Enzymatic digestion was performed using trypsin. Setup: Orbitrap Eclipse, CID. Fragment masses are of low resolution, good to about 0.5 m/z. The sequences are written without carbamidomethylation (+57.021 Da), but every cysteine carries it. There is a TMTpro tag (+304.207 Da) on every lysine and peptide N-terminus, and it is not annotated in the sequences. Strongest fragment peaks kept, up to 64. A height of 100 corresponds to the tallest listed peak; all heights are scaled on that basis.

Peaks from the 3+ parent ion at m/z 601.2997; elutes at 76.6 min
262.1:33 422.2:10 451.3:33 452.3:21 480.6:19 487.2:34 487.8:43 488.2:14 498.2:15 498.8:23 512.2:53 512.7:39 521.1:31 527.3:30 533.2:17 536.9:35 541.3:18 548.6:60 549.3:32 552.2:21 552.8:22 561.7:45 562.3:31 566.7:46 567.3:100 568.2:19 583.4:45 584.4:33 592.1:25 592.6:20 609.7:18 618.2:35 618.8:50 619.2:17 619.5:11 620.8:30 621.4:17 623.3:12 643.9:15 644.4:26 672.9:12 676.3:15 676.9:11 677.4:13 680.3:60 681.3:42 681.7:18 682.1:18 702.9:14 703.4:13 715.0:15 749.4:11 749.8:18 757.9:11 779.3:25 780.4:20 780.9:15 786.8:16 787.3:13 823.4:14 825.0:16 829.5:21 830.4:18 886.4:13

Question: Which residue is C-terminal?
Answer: That is arginine (R).

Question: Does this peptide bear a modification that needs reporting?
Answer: Nope.

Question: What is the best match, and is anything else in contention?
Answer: FDFDGHVFTAGER
Probability correct: 99%

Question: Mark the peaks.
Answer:
  533.2 y5
  680.3 y6
  779.3 y7
  487.2 y9++
  618.8 y11++
  567.3 b2
  829.5 b4
  886.4 b5
  512.2 b6++
  561.7 b7++
  749.8 b11++
  549.3 b2-H2O
  568.2 b2 13C

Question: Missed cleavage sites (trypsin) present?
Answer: No missed cleavages.

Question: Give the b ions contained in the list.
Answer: b2, b4, b5, b6, b7 and b11.